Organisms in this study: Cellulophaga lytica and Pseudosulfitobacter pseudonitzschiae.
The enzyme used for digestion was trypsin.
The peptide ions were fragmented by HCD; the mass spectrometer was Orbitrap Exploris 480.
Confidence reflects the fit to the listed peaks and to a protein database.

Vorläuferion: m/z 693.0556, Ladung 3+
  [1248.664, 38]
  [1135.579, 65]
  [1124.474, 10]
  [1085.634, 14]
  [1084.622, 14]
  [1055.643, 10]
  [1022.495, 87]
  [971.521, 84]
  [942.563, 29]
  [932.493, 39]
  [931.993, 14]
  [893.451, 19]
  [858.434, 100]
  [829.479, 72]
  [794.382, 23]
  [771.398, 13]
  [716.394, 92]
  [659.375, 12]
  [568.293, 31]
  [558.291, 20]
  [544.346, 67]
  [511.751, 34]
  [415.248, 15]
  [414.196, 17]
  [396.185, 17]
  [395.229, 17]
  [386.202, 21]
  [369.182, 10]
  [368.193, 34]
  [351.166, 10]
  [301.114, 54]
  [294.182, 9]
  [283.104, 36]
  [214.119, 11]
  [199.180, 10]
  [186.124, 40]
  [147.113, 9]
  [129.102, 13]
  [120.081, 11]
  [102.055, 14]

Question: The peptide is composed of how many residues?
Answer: Number of residues: 18.

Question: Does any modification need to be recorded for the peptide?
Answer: None to report.

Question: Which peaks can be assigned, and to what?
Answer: 147.113 y1, 544.346 y5, 659.375 y6, 716.394 y7, 829.479 y8, 415.248 y8++, 942.563 y9, 1055.643 y10, 794.382 b6, 893.451 b7, 1022.495 b8, 511.751 b8++, 1135.579 b9, 568.293 b9++, 1248.664 b10, 129.102 y1-H2O, 102.055 imm E, 120.081 imm F

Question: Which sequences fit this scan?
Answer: YFRPTEVELLIGDPTKAK, probability 90%
Probably co-isolated: EGNIISNVYTFK, charge 2, m/z 692.86; its peaks: 294.182 y2, 301.114 b3, 395.229 y3, 414.196 b4, 558.291 y4, 858.434 y7, 971.521 y8